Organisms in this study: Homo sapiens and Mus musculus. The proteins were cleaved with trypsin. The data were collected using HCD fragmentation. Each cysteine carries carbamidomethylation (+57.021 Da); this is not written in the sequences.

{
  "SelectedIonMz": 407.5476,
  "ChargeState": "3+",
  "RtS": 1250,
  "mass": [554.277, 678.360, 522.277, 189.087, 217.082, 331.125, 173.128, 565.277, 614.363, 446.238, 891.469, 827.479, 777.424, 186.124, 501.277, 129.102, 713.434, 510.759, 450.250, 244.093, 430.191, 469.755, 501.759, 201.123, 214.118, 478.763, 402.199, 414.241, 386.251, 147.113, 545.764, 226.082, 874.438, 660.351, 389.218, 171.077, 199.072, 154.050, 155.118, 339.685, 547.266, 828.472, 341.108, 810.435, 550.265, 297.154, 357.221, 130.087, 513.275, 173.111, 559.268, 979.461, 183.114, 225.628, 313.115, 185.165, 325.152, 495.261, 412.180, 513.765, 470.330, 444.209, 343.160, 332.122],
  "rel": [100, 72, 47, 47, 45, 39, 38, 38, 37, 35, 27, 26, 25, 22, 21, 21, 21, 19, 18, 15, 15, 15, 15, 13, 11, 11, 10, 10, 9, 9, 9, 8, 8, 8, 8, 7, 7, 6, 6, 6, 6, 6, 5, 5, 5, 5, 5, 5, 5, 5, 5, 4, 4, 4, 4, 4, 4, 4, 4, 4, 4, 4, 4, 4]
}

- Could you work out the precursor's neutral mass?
  Result 1219.621 Da; calc: (m/z − 1.00728) × 3.

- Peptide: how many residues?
  Residue count: 10.

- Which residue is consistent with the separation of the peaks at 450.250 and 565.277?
  The spacing of 115.027 matches aspartate (D), whose residue mass is 115.027.

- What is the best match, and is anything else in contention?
  - LSENVIDRM(+15.99)K (prob. 0.99)

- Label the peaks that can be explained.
  129.102 = y1-H2O, 130.087 = y1-NH3, 147.113 = y1, 173.128 = a2, 183.114 = b2-H2O, 186.124 = int NV-CO, 189.087 = int SE-CO, 199.072 = int SE-H2O, 201.123 = b2, 214.118 = int NV, 217.082 = int SE, 225.628 = y3(2+), 226.082 = int EN-H2O, 244.093 = int EN, 313.115 = int SEN-H2O, 325.152 = int ENV-H2O, 331.125 = int SEN, 339.685 = y5(2+), 343.160 = int ENV, 357.221 = y6-CH4SO(2+), 386.251 = y3-CH4SO, 389.218 = y6(2+), 414.241 = y7-CH4SO(2+), 430.191 = int SENV, 444.209 = b4, 446.238 = y7(2+), 450.250 = y3, 478.763 = y8-CH4SO(2+), 501.277 = y4-CH4SO, 501.759 = y8-H2O(2+), 510.759 = y8(2+), 522.277 = y9-CH4SO(2+), 545.764 = y9-NH3(2+), 547.266 = y4-H2O, 554.277 = y9(2+), 565.277 = y4, 614.363 = y5-CH4SO, 660.351 = y5-H2O, 678.360 = y5, 713.434 = y6-CH4SO, 777.424 = y6, 874.438 = y7-NH3, 891.469 = y7

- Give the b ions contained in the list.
  b2 and b4.

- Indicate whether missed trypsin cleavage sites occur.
  1 in total, after R8.

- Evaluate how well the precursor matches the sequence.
  We calculate m/z 407.5483, so the error is -1.7 ppm.

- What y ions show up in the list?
  y1, y3, y4, y5, y6, y7, y8 and y9.